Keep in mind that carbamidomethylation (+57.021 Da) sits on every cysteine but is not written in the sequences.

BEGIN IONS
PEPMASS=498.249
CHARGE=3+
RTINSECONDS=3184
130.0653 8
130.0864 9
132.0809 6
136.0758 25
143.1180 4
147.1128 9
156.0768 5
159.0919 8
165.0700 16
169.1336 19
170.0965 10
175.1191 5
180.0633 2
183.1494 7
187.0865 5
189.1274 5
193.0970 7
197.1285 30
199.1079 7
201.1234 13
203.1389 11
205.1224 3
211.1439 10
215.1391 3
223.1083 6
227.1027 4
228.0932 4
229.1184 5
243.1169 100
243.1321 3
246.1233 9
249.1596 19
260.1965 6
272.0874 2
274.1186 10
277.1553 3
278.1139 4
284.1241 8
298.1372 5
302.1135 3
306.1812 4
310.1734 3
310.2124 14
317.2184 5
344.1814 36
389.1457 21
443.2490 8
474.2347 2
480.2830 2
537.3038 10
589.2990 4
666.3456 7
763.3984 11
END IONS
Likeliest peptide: SWDIEVPEGYGIK, 99%
Modifications: none
Molecular formula: C69H101N15O22
Calculated mass: 1491.7246 Da
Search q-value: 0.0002
Protein: Complement C1s subcomponent (C1S, A0A9L0SXE9)
Protein positions: 60-72
Species: Equus caballus
Matched peaks:
ion	m/z
y1	147.11
y2	260.20
y3	317.22
y4	480.28
y5	537.30
y6	666.35
y7	763.40
b2	274.12
b3	389.15
y1-NH3	130.09
a2	246.12
GYG internal	278.11
PEG internal	284.12
immonium Y	136.08
immonium W	159.09

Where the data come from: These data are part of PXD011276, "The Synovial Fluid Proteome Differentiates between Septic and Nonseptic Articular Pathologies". The sample originates from Equus caballus. Experimental condition: material: synovial fluid; health: osteochondrosis; extract: ProteoMiner low-abundance protein enrichment, on-bead tryptic digest. Enzymatic digestion was performed using trypsin. Instrument = Q Exactive.